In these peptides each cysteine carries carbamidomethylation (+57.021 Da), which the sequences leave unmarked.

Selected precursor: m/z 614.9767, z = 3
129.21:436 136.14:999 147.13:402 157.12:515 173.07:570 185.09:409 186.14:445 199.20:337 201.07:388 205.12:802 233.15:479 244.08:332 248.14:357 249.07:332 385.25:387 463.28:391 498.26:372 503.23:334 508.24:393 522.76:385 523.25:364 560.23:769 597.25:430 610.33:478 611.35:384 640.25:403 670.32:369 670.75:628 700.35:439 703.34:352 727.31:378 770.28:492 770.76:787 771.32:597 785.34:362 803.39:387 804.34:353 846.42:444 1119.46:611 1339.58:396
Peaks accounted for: 147.13 y1, 248.14 y2, 700.35 y6, 771.32 y7, 503.23 y9^2, 1119.46 y11, 560.23 y11^2, 1339.58 y13, 670.75 y13^2, 727.31 y14^2, 770.76 y15^2, 205.12 b2, 136.14 Imm-Y
Leading candidate: FGVSLGYGGPHAAYFATK
Reliability: 0.99
Not ruled out: n/a
Chemical formula: C88H123N21O23 | Calculated monoisotopic mass: 1841.9101 Da | Mass error: -1.0 ppm | Intensity explained: 41% | Backbone bonds with an ion: 10 of 17 | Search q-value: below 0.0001 | Stretches of unproven order: F1-G2, G6-Y7, P10-H11, A13-A16

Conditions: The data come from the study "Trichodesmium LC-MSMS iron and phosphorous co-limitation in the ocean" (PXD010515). The sample originates from Trichodesmium erythraeum IMS101. Peptides were produced with trypsin as the protease. The instrument in this experiment was Orbitrap Fusion. The fragment scans are low resolution (about ±0.5 m/z).